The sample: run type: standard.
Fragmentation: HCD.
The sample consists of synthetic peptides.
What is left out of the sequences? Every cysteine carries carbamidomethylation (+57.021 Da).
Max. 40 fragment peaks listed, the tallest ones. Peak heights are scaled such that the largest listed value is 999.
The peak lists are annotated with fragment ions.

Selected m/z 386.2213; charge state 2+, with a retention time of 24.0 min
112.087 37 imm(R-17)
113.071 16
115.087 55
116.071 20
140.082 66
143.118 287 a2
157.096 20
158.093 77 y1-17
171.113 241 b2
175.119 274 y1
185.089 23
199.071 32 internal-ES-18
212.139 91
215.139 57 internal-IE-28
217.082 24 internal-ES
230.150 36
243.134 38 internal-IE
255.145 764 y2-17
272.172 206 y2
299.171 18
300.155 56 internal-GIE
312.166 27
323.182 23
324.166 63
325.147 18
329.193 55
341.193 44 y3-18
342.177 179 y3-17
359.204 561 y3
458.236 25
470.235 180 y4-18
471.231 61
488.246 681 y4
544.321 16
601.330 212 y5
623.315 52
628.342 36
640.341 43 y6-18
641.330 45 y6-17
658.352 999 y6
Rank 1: LGIESPR (prob. 0.99)
Modifications: none
Molecular formula: C33H58N10O11
Theoretical neutral mass: 770.4287 Da
Precursor mass error: -0.8 ppm
Bond coverage: 6 of 6
Measured neutral mass: 770.428 Da
Order not shown by the fragments: none